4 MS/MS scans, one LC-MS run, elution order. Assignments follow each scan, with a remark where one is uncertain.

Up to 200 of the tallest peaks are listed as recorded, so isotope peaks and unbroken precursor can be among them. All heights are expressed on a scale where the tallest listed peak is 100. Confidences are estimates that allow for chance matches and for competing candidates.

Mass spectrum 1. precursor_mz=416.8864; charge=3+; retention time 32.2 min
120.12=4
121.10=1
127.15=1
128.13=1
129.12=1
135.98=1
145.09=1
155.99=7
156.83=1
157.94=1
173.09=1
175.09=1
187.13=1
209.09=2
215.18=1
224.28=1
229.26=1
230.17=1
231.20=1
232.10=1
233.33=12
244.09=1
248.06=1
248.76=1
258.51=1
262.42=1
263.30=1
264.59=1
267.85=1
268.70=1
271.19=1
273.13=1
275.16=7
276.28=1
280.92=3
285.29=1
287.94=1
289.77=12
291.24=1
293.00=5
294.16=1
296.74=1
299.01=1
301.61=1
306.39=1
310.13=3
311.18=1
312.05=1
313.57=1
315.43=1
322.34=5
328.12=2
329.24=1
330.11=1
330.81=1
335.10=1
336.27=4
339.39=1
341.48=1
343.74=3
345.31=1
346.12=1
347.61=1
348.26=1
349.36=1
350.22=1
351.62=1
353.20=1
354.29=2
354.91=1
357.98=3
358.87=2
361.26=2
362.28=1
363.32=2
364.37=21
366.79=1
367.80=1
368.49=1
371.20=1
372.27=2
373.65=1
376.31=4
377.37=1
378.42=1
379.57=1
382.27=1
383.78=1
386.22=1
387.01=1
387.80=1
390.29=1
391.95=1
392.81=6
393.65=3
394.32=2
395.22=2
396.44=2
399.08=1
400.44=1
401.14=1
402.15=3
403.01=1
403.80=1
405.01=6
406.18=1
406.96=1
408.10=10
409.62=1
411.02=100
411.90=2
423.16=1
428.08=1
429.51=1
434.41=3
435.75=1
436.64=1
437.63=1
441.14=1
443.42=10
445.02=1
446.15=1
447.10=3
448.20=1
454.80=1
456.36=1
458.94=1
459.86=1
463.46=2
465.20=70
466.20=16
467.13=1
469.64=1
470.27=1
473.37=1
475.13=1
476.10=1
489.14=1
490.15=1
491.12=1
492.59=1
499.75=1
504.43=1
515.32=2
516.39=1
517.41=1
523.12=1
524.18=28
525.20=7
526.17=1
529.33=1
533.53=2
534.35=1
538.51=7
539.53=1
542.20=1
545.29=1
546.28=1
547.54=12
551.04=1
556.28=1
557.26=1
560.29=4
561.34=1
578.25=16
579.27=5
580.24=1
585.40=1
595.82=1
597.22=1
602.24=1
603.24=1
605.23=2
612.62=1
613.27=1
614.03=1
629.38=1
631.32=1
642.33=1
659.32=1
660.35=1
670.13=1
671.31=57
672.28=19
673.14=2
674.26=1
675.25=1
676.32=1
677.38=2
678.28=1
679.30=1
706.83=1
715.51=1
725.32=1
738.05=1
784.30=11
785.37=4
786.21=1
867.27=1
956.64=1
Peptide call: (tmt)-MYFLTAHH [99%]
Marked peaks: Imm-F at 120.12, y1 at 155.99, y4^2 at 233.33, y2-18 at 275.16, y5^2 at 289.77, y2 at 293.00, b1 at 361.26, b1 M+1 at 362.28, y6^2 at 363.32, b4^2 at 392.81, precursor-18^3 at 411.02, b5^2 at 443.42, y4-18 at 447.10, y4-18 M+1 at 448.20, y4 at 465.20, y4 M+1 at 466.20, b2 at 524.18, b2 M+1 at 525.20, b7^2 at 547.54, y5 at 578.25, y5 M+1 at 579.27, b3 at 671.31, b3 M+1 at 672.28, b4 at 784.30, b4 M+1 at 785.37

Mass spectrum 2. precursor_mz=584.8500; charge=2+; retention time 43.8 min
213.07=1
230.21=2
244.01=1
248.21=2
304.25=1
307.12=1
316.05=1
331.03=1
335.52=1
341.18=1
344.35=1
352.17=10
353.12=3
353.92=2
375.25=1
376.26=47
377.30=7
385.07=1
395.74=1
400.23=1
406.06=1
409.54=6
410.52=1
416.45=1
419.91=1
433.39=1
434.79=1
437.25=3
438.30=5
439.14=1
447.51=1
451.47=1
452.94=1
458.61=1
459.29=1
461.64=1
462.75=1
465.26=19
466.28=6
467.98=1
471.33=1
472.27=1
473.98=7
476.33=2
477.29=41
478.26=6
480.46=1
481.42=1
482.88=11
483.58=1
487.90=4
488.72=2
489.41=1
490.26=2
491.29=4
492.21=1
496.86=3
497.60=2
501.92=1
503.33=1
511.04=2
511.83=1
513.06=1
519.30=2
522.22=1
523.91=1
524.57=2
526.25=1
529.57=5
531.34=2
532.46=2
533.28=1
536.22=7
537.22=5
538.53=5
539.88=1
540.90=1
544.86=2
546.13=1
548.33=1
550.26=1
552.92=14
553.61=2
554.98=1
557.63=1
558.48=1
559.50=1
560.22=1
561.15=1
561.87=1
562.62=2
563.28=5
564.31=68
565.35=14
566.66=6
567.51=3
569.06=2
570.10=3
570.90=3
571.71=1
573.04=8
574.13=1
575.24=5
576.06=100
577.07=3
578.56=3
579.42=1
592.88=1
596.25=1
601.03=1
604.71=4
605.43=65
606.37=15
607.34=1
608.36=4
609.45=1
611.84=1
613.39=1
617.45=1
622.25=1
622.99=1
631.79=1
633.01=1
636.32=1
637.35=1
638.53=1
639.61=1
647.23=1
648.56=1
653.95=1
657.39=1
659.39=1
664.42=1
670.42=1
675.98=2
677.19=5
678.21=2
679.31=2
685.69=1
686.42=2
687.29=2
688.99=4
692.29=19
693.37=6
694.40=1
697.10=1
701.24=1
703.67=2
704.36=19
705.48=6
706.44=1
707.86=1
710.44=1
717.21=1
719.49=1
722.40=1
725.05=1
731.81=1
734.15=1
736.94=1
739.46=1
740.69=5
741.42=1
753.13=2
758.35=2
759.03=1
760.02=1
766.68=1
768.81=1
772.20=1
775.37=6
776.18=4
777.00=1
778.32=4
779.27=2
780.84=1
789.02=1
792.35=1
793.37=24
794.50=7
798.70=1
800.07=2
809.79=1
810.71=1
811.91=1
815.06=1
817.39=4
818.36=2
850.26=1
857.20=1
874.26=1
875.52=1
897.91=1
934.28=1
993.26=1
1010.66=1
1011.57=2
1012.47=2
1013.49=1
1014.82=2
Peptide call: GFFLVQTK(tmt) [99%]
Marked peaks: b3 at 352.17, b3 M+1 at 353.12, y1 at 376.26, y1 M+1 at 377.30, a4 at 437.25, b4 at 465.26, b4 M+1 at 466.28, y2 at 477.29, y2 M+1 at 478.26, y6^2 at 482.88, b5 at 564.31, b5 M+1 at 565.35, precursor-18^2 at 576.06, y3 at 605.43, y3 M+1 at 606.37, b6 at 692.29, b6 M+1 at 693.37, y4 at 704.36, y4 M+1 at 705.48, b7-18 at 775.37, b7 at 793.37, b7 M+1 at 794.50

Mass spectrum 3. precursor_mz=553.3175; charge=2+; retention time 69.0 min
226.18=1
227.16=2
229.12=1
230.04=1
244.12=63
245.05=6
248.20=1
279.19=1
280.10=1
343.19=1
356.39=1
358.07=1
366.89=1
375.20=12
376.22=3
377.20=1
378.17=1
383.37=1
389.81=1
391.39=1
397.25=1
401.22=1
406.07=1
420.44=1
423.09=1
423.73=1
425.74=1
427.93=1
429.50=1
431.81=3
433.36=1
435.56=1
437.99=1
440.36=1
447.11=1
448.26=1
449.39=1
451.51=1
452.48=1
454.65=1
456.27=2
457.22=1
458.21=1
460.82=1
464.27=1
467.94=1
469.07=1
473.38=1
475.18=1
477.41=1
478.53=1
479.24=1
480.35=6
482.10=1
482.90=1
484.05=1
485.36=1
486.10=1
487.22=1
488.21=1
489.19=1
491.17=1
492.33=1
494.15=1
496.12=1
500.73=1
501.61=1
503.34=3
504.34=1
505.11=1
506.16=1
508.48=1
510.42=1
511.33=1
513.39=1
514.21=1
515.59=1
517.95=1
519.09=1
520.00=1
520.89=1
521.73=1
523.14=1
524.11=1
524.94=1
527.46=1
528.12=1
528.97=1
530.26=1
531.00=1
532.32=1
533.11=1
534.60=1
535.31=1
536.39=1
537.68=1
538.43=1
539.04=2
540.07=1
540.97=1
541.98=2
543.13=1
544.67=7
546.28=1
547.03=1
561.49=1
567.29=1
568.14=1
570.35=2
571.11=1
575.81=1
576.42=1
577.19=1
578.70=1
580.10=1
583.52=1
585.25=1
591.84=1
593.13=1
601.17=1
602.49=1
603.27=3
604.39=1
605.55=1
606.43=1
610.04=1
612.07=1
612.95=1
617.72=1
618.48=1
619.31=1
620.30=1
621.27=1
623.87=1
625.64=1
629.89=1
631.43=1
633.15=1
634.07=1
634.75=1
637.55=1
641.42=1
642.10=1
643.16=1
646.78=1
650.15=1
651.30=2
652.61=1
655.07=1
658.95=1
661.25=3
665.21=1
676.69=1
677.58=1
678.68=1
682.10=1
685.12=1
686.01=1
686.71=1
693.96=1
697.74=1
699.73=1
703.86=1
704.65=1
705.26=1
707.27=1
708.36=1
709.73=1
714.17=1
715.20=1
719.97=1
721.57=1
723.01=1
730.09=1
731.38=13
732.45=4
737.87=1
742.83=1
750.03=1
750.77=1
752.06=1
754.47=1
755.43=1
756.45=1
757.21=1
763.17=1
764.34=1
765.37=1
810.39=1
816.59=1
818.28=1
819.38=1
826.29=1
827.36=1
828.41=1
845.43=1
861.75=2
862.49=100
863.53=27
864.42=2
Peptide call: (tmt)-LIFQMPQ [98%]
Marked peaks: y2-17 at 227.16, y2 at 244.12, y3 at 375.20, y3 M+1 at 376.22, b2 at 456.27, b2 M+1 at 457.22, y4 at 503.34, y4 M+1 at 504.34, b3 at 603.27, b3 M+1 at 604.39, b4 at 731.38, b4 M+1 at 732.45, b5 at 862.49, b5 M+1 at 863.53

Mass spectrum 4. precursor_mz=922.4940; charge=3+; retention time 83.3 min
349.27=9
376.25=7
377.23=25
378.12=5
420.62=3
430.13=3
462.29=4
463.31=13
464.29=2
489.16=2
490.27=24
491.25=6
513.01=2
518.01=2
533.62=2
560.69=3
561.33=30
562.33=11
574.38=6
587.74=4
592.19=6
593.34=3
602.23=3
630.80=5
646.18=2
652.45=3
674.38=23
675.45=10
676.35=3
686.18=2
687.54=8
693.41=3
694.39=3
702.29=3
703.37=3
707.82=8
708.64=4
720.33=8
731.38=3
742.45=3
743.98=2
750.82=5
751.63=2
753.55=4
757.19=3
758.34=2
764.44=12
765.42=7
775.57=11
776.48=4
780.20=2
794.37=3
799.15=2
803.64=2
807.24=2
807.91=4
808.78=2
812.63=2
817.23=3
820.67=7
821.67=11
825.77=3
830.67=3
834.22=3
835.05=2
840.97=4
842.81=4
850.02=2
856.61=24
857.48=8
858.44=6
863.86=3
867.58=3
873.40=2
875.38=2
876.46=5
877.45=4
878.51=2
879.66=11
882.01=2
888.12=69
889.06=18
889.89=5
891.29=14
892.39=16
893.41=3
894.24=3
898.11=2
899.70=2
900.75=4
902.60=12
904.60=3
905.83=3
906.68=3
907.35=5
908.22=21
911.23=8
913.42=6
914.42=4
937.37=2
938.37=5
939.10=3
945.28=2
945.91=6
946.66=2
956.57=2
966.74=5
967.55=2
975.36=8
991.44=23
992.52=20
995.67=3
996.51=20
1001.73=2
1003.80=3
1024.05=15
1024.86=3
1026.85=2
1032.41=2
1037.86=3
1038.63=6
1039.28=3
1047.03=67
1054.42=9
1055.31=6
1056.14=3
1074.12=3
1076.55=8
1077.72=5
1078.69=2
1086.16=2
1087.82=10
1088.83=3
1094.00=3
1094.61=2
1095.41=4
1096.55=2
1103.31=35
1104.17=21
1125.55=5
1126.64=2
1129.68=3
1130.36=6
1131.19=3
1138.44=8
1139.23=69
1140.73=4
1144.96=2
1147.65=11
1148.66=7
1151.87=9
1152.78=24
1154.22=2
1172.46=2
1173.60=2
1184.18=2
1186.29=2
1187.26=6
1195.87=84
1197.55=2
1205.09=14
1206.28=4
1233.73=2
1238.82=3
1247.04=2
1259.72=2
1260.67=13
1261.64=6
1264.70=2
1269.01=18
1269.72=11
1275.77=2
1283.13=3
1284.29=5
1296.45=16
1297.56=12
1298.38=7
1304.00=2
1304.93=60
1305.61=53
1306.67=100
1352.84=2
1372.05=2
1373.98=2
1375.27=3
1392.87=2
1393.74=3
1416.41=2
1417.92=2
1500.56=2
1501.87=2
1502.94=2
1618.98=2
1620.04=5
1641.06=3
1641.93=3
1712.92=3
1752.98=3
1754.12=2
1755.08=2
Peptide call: unassigned

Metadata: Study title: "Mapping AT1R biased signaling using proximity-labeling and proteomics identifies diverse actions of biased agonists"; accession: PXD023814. Biological source: Homo sapiens. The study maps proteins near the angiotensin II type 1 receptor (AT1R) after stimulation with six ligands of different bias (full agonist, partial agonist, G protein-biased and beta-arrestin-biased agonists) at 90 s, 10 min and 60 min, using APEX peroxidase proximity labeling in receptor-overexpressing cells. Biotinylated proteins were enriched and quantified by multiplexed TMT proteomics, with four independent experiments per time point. Sample details: material: cells (streptavidin-enriched proximity-labeled proteins); genotype: doxycycline-inducible AT1R-APEX overexpression; extract: biotin-streptavidin enrichment; method: TMT multiplexed labeling, Orbitrap. The peptides come from proteins digested with trypsin. MS/MS fragmentation: CID. Expect fragment mass errors of up to 0.5 m/z.